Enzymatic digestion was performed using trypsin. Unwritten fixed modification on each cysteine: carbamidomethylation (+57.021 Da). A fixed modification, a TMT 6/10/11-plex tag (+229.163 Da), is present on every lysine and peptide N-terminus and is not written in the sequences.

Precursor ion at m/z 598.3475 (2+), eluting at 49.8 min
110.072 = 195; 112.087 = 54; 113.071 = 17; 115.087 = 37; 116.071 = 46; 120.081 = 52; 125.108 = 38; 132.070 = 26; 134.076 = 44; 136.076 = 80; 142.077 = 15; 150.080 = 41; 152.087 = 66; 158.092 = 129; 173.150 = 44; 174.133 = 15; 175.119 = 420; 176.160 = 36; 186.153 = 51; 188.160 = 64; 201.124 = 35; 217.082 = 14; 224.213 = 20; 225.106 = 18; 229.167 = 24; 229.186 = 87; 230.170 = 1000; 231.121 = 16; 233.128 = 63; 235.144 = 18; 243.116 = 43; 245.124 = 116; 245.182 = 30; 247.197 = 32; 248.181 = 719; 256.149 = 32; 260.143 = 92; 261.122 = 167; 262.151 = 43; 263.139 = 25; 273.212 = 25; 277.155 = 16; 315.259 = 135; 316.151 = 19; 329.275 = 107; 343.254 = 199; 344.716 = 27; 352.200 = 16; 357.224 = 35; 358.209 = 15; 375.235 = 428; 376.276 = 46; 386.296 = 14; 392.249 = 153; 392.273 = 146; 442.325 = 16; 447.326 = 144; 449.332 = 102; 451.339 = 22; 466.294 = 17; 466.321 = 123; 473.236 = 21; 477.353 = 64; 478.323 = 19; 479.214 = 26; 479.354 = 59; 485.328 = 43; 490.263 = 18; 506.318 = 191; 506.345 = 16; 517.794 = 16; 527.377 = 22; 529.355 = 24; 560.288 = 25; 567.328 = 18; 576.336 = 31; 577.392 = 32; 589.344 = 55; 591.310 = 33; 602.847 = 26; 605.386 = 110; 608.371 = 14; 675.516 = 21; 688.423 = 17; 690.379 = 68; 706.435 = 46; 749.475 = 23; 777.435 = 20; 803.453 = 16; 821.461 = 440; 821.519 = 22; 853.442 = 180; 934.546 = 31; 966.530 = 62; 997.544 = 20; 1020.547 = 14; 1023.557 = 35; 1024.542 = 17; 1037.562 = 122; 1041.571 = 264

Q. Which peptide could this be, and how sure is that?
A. LYVTDISR, very strong, 99%

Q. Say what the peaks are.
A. imm. R-NH3 = 112.087 | imm. Y = 136.076 | y1-NH3 = 158.092 | y1 = 175.119 | intact tag = 230.170 | y2-NH3 = 245.124 | y2 = 262.151 | a1 = 315.259 | internal VTD = 316.151 | b1 = 343.254 | y3-H2O = 357.224 | y3-NH3 = 358.209 | y3 = 375.235 | y4-NH3 = 473.236 | a2 = 478.323 | internal YVTD = 479.214 | y4 = 490.263 | b2 = 506.318 | a3 = 577.392 | parent-H2O++ = 589.344 | y5 = 591.310 | b3 = 605.386 | b4-H2O = 688.423 | y6 = 690.379 | b4 = 706.435 | b5-H2O = 803.453 | b5 = 821.461 | y7 = 853.442 | b6 = 934.546

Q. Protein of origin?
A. Uncharacterized protein (Synpcc7942_2408, Q31KI1), residues 77 to 84 (shared; other genes: 1).

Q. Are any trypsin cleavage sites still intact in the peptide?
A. No, none.

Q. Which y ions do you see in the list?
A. y1, y2, y3, y4, y5, y6 and y7.

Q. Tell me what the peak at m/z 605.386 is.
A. The peak at m/z 605.386 is assigned to b3, which represents the first 3 residues (LYV), charge 1+.